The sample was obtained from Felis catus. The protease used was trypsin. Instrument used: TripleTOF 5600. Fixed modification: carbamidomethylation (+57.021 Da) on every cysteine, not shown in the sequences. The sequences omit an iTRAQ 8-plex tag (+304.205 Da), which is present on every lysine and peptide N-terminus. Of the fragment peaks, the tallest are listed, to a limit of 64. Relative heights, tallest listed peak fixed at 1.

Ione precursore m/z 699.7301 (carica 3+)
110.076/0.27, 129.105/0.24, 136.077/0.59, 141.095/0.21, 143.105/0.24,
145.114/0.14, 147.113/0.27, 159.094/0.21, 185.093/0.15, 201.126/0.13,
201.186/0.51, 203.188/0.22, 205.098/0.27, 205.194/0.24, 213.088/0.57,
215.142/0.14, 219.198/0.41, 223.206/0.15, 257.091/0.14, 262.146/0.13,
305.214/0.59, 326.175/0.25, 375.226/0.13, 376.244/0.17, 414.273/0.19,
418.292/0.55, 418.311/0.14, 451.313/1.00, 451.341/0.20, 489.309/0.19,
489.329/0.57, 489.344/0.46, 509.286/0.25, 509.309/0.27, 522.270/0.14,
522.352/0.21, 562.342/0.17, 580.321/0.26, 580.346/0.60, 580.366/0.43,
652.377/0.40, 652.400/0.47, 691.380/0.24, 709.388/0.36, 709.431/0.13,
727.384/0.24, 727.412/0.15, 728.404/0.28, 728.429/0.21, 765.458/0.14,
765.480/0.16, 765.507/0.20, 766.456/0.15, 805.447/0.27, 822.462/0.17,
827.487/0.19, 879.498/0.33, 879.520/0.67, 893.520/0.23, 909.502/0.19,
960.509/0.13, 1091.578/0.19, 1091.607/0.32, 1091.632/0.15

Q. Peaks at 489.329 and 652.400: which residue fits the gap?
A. Spacing 163.071 -> tyrosine (Y), residue mass 163.063.

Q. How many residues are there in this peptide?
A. Peptide length = 13 residues.

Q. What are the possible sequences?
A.
1. LAYINPDLALEEK, 0.99

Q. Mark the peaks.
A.
136.08  imm. Y
418.29  b1
451.31  y1
489.33  b2
562.34  y2-H2O
580.37  y2
652.40  b3
691.38  y3-H2O
765.48  b4
805.45  y4-NH3
879.52  b5
893.52  y5
1091.61  b7